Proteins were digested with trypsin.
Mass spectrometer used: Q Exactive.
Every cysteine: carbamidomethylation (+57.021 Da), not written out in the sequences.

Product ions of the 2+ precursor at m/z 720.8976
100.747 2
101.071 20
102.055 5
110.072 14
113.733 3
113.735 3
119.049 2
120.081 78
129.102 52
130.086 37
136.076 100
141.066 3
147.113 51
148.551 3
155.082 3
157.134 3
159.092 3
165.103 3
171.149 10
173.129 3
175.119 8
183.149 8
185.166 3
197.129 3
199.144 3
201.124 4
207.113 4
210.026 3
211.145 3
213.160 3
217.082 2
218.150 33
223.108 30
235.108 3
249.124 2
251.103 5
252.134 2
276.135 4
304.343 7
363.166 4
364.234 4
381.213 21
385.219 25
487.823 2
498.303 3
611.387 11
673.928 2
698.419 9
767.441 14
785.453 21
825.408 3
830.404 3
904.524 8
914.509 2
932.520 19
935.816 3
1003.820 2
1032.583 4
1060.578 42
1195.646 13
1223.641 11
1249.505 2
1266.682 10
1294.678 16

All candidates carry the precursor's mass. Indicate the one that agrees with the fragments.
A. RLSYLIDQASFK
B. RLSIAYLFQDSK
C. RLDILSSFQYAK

RLDILSSFQYAK, candidate C.

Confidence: 99%
Annotated peaks:
136.08,imm Y
120.08,imm F
129.10,y1-H2O
147.11,y1
1060.58,b9
130.09,y1-NH3
218.15,y2
385.22,b3
381.21,y3
785.45,b7
101.07,imm Q
932.52,b8
1294.68,b11
767.44,b7-H2O
1195.65,a10
611.39,b5
1223.64,b10
1266.68,y11-H2O
698.42,b6
904.52,a8
1032.58,a9
363.17,int. SFQ
207.11,int. SF-CO
276.14,int. FQ
201.12,y2-NH3
235.11,int. SF
830.40,y7
498.30,b4
914.51,b8-H2O